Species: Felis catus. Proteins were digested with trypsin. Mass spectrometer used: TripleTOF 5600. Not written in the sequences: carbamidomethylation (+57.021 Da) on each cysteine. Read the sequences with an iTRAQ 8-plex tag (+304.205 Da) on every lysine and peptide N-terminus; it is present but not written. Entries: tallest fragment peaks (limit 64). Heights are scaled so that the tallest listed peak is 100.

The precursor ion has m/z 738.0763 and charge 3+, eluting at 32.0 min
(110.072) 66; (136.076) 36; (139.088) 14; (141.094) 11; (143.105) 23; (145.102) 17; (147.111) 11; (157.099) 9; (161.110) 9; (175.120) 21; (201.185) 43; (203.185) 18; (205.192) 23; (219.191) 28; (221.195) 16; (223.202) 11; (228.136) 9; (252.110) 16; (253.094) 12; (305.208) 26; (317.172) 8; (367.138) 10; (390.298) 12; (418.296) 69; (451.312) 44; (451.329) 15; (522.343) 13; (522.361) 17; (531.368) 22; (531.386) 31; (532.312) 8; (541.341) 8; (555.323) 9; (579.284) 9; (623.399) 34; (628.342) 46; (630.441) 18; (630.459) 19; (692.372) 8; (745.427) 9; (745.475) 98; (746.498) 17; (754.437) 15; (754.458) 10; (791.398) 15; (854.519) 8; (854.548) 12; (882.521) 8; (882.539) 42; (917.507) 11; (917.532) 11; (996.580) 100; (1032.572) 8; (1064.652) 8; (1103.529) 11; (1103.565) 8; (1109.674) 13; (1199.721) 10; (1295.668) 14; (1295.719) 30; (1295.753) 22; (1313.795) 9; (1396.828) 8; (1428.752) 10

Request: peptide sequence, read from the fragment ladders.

Converting the precursor at m/z 738.0763 (3+) to neutral mass gives 2211.207 Da.

We read the y series from the C-terminus, starting from water plus a proton (19.018):
y1 451.312: +432.294 = K(+304.21)
y2 522.361: +71.049 = A
y3 623.399: +101.038 = T
y4 754.437: +131.038 = M
y5 917.507: +163.070 = Y
y7 1103.565: +186.058 = a gap that could be A + D, or E + G
From the last y ion to the intact peptide (MH+): 1108.65 = a gap (residues unknown)

The b series is read from the N-terminus and starts from a proton (1.007):
b1 418.296: +417.289 = L/I with the terminal +304.21
b2 531.386: +113.090 = L/I
b3 630.441: +99.055 = V
b4 745.475: +115.034 = D
b5 882.539: +137.064 = H
b6 996.580: +114.041 = N
b7 1109.674: +113.094 = L/I
b9 1295.719: +186.045 = a gap that could be A + D, or E + G

These singly charged ions give only part of the sequence: LLVDHNL[186.045]YMTAK. L is written for L/I.

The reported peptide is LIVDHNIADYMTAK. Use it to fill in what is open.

AD accounts for the 186.045 gap (calc. 186.064).
The whole peptide comes to 2211.218 Da, against 2211.207 measured.

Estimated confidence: very high
Matched peaks: 110.072: H immonium | 136.076: Y immonium | 228.136: internal NI | 252.110: internal HN | 253.094: internal DH | 367.138: internal DHN | 390.298: a1 | 418.296: b1 | 451.312: y1 | 522.361: y2 | 531.386: b2 | 623.399: y3 | 630.441: b3 | 745.475: b4 | 754.437: y4 | 882.539: b5 | 917.507: y5 | 996.580: b6 | 1103.565: y7 | 1109.674: b7 | 1295.719: b9